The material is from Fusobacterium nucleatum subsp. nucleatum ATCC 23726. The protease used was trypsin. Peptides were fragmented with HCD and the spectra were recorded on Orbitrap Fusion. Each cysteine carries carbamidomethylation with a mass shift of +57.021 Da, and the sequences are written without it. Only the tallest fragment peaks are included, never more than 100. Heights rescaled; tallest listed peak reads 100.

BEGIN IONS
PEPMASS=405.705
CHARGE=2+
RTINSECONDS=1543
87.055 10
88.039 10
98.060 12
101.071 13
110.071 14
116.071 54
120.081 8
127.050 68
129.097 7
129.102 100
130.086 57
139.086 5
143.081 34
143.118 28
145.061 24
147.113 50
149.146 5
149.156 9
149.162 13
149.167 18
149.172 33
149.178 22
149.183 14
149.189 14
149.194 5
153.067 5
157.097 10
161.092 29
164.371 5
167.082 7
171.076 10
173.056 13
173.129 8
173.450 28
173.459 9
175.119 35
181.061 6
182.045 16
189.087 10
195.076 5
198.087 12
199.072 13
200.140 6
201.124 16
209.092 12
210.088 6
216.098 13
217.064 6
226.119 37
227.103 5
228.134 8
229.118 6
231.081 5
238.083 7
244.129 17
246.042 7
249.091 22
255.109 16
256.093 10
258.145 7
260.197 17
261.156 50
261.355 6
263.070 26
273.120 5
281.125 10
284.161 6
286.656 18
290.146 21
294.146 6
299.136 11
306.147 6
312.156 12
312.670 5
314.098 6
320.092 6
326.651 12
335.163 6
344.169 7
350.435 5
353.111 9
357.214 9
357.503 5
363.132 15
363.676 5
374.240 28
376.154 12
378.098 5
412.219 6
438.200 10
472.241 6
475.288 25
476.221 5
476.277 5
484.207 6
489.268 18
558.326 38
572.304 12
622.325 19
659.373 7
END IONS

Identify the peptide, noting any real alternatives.
STM[Oxidation]TNLK (confidence 99%)

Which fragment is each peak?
{"147.11": "y1", "260.20": "y2", "374.24": "y3", "475.29": "y4", "622.33": "y5", "189.09": "b2", "129.10": "y1-H2O", "130.09": "y1-NH3", "357.21": "y3-NH3", "558.33": "y5-CH4SO", "659.37": "y6-CH4SO", "171.08": "b2-H2O", "161.09": "a2", "87.06": "imm(N)"}